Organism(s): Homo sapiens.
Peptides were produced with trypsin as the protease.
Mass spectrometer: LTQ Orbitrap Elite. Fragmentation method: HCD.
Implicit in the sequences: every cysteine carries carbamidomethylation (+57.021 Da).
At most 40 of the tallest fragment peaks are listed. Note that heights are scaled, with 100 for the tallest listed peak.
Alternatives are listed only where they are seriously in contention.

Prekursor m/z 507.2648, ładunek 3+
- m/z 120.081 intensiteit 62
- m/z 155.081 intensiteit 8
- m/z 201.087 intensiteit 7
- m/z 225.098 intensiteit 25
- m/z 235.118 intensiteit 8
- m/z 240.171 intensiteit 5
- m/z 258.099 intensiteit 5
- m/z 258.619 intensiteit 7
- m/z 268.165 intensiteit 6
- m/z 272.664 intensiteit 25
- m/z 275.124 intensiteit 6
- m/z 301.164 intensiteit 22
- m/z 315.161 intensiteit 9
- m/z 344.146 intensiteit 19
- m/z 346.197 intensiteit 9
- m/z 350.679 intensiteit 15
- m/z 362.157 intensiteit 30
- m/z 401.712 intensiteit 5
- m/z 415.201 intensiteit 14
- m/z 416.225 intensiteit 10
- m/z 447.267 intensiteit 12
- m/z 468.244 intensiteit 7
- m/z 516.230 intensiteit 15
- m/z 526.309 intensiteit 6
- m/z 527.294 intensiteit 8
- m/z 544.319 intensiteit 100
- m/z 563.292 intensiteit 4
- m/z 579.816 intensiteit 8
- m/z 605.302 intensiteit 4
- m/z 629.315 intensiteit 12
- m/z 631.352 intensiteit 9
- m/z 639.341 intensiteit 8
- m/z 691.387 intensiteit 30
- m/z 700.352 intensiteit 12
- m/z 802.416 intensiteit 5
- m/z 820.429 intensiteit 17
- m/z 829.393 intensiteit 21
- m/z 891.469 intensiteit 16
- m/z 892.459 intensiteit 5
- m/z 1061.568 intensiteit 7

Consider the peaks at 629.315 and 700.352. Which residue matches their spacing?
The distance between the peaks is 71.037, which fits the residue mass of alanine (A), 71.037.

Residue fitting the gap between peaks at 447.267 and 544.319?
Between the peaks lies a gap of 97.052, matching proline (P), for which the residue mass is 97.053.

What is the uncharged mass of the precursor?
It comes to 1518.773 Da, via (m/z − 1.00728) × 3.

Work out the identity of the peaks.
120.08 imm. F, 155.08 PG internal, 201.09 AE internal, 225.10 b2, 235.12 HP internal, 258.62 b5++, 268.17 PGI internal, 272.66 y5++, 275.12 HH internal, 301.16 SRG internal, 315.16 b6++, 344.15 b3-H2O, 346.20 y6++, 350.68 b7++, 362.16 b3, 401.71 y7-H2O++, 415.20 b8++, 447.27 y4, 468.24 PGIAE internal, 516.23 b5, 526.31 y5-H2O, 527.29 y5-NH3, 544.32 y5, 579.82 y11++, 629.32 b6, 639.34 y12-H2O++, 691.39 y6, 700.35 b7, 802.42 y7-H2O, 820.43 y7, 829.39 b8, 891.47 y8, 1061.57 y10

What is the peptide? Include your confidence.
SHHPGIAEFPSRGK (secure)

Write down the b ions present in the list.
b2, b3, b5, b6, b7 and b8.